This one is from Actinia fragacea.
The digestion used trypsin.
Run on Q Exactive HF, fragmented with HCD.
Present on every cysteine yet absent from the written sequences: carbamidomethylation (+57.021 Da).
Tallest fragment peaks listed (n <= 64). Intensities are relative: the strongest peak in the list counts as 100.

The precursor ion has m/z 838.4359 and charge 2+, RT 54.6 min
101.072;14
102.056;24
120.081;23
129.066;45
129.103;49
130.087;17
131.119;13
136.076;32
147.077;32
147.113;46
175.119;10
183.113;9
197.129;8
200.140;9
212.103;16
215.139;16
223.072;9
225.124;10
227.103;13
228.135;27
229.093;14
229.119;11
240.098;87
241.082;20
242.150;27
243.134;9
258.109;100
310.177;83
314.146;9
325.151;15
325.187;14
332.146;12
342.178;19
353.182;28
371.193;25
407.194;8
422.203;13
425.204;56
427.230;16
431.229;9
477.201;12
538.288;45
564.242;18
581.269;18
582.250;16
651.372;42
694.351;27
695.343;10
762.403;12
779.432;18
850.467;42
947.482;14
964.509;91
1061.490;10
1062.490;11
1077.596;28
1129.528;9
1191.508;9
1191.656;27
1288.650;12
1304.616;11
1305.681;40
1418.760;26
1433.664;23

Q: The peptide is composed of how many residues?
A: It contains 14 residues.

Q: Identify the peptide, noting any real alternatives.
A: EQLNNLNAQLLDYK, very high, 99%

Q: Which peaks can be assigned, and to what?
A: {"b2": 258.11, "y8": 964.51, "b2-18": 240.10, "y2": 310.18, "y3": 425.20, "y1-18": 129.10, "y1": 147.11, "y4": 538.29, "y5": 651.37, "y7": 850.47, "y11": 1305.68, "Imm-Y": 136.08, "b3-18": 353.18, "y9": 1077.60, "internal LN": 228.14, "b6-18": 694.35, "internal QL": 242.15, "y12": 1418.76, "b3": 371.19, "a1": 102.06, "b2-17": 241.08, "internal LNN": 342.18, "b5-18": 581.27, "y6": 779.43, "y1-17": 130.09, "internal LNAQ": 427.23, "b5-17": 582.25, "internal NN": 229.09, "y8-17": 947.48, "Imm-Q": 101.07, "y11-17": 1288.65, "y6-17": 762.40, "internal LD": 229.12, "b6-17": 695.34, "internal LN-28": 200.14, "internal NAQ": 314.15, "y3-18": 407.19}

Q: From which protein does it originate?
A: Major antigen-like (LOC116302482, A0A6P8ILJ0, Actinia tenebrosa), residues 971 to 984.

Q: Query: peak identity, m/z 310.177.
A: The peak at m/z 310.177 comes from y2, that is, the last 2 residues (YK), charge 1+.